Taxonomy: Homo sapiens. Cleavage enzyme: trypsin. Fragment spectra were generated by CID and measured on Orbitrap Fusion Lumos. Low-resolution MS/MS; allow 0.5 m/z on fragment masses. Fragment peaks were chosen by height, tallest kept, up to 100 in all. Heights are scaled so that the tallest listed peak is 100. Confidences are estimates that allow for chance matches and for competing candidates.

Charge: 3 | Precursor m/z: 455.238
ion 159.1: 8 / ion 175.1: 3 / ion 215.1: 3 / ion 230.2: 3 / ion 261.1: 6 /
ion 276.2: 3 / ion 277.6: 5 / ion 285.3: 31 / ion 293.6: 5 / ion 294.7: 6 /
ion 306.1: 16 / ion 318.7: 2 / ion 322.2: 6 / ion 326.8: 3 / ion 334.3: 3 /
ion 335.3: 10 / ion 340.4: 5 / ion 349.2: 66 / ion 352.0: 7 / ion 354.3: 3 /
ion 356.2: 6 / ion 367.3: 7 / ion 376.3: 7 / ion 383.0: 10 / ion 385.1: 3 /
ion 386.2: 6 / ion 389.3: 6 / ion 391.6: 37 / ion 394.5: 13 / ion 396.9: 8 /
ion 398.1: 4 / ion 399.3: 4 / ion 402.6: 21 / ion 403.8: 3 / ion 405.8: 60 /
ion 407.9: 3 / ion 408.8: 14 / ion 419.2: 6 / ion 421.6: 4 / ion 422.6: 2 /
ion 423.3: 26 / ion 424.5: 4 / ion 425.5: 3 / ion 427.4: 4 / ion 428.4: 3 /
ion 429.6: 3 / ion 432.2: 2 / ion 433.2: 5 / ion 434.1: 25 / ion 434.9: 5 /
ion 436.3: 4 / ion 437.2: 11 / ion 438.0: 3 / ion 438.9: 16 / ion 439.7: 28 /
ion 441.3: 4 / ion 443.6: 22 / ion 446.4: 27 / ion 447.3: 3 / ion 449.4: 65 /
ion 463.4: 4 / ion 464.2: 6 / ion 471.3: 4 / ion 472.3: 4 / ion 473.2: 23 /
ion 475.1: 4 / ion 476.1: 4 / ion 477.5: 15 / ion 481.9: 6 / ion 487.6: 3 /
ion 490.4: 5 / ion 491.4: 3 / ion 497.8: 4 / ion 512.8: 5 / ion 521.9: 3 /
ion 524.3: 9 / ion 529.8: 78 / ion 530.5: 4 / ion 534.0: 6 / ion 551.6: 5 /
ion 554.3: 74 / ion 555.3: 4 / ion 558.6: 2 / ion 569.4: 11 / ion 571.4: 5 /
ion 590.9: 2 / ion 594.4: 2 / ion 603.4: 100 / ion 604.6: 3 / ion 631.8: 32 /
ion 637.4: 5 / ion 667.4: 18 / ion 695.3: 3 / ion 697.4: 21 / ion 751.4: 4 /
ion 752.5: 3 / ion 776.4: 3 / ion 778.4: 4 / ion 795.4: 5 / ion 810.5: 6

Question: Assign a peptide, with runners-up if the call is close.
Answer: [TMT6plex]-HSDQIMTFR [very high]

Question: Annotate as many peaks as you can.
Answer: 554.3 -> y4, 349.2 -> b4²⁺, 449.4 -> p-H2O³⁺, 405.8 -> b5²⁺, 285.3 -> b3²⁺, 423.3 -> y3, 697.4 -> b4, 667.4 -> y5, 569.4 -> b3, 367.3 -> b1, 810.5 -> b5, 322.2 -> y2, 795.4 -> y6, 555.3 -> y4 isotope